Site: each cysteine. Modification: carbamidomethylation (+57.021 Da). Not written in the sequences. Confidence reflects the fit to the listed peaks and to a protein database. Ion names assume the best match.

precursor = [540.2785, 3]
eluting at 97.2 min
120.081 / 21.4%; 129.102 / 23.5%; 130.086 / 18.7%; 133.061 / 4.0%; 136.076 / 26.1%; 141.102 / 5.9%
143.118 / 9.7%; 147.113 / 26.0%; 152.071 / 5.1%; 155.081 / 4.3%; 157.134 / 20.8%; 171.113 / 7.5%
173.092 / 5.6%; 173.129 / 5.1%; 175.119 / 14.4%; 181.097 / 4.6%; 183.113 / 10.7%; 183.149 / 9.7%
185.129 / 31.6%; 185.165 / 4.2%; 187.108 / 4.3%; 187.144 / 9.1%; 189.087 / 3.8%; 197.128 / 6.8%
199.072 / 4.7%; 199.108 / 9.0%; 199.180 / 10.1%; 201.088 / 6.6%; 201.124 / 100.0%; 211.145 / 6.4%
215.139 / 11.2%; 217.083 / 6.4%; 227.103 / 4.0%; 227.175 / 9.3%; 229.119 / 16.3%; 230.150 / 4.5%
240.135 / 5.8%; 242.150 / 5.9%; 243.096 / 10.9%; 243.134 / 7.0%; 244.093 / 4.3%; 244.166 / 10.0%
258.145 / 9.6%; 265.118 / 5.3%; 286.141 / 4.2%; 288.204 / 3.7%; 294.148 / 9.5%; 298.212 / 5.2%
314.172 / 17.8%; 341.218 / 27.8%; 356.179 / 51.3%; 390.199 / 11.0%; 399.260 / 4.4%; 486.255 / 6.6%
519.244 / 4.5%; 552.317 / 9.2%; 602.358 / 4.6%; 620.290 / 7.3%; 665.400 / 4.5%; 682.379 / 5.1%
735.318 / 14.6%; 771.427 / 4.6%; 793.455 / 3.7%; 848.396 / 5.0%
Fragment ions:
* 129.102 = y1-18
* 130.086 = y1-17
* 147.113 = y1
* 230.150 = a2
* 240.135 = b2-18
* 258.145 = b2
* 390.199 = y4
* 486.255 = b4
* 519.244 = y5
* 620.290 = y6
* 682.379 = b6-18
* 735.318 = y7
* 771.427 = b7
* 848.396 = y8
Top hit: KEDLLTALDTEGGEK [very strong]
Mods: none
Molecular formula: C68H115N17O28
Error: +2.4 ppm
Matched intensity: 20%
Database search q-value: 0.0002
From protein: peptidylprolyl isomerase (cyn-15, Q9U1Q3)
Residues: 456-470
Species: Caenorhabditis elegans
Observed mass: 1617.814 Da
Residues the ladder does not order: K1-E2, D3-L4, L5-A7, G12-E14

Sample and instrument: Species listed for the study: Caenorhabditis elegans and Homo sapiens. Protease for the digest: trypsin. The instrument was Q Exactive HF, and the fragmentation method was HCD.